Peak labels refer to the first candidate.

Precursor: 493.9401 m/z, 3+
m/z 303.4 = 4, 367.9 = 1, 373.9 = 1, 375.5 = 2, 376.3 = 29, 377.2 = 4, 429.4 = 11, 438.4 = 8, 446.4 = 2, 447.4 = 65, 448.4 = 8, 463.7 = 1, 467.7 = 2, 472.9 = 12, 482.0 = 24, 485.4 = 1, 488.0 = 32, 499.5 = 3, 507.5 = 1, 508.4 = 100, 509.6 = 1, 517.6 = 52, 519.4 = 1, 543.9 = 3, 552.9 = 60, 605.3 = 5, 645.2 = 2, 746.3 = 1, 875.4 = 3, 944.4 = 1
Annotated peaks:
y4^2 303.4
y1 376.3
y1 13C 377.2
b7-18^2 429.4
b7^2 438.4
y2 447.4
y2 13C 448.4
b8-18^2 472.9
b8^2 482.0
prec-18^3 488.0
b9-18^2 508.4
b9^2 517.6
b10-18^2 543.9
b10^2 552.9
y4 605.3
b6 746.3
b7 875.4
Peptide: (tmt)-AGSAETESAAK(tmt) (confident, 99%)
Modified residues: a TMT 6/10/11-plex tag on the N-terminus and a TMT 6/10/11-plex tag on K11
Elemental formula: C56[13C]8H108N14[15N]2O23
Monoisotopic mass: 1478.7982 Da
Mass error: +0.2 ppm
Bonds covered: 5 of 10
From protein: Neuromodulin (Gap43, P06837)
Order not shown by the fragments: A1-T6

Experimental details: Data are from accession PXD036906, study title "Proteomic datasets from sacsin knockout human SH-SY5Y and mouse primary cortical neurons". The biological material was derived from Mus musculus. The protein sample was treated with trypsin for digestion. The method of fragmentation was CID. Expect fragment mass errors of up to 0.5 m/z.